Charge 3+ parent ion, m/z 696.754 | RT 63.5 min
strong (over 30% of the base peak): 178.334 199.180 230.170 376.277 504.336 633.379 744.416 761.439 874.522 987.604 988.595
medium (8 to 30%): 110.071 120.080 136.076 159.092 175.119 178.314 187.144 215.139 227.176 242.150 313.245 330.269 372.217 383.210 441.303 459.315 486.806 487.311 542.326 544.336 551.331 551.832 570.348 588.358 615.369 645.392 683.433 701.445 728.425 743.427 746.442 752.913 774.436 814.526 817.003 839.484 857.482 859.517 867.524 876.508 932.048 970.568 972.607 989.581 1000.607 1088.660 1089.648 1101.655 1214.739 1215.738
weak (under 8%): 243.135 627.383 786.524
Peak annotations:
y1	376.28
y2	504.34
y3	633.38
y4	761.44
y5	874.52
y6	987.60
y7	1088.66
b2	227.18
b5	814.53
b6	1000.61
b7	1101.66
b7 2+	551.33
b8	1214.74
y2-NH3	487.31
y3-H2O	615.37
y4-H2O	743.43
y4-NH3	744.42
y4-H2O 2+	372.22
b7-H2O 2+	542.33
a2	199.18
a6	972.61
int(TL-CO)	187.14
int(TL)	215.14
int(LQ)	242.15
int(LE)	243.14
int(TK[TMT6plex]-H2O)	441.30
int(TK[TMT6plex])	459.32
int(ETK[TMT6plex]-H2O)	570.35
int(ETK[TMT6plex])	588.36
int(TK[TMT6plex]W-H2O)	627.38
int(TK[TMT6plex]W)	645.39
int(LETK[TMT6plex])	701.45
int(TK[TMT6plex]WT)	746.44
int(ETK[TMT6plex]W)	774.44
W immonium	159.09
intact tag	230.17
b7 2+ 13C	551.83
b8 13C	1215.74
Plausible peptides:
* LLETK[TMT6plex]WTLLQEQK[TMT6plex] (prob. 0.99)
Calculated monoisotopic mass: 2087.2396 Da
Matched intensity: 76%
Backbone bonds with an ion: 9 of 12
Protein's organism: Homo sapiens
Neutral mass: 2087.240 Da
Order not fixed by the main ion series: E3-K5

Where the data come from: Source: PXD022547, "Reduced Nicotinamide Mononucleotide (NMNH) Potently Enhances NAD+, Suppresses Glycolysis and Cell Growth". The sample was sourced from Homo sapiens. Sample conditions: material: cultured cells. Cleavage enzyme: trypsin. Tandem mass spectra were obtained on Orbitrap Fusion Lumos by means of HCD fragmentation.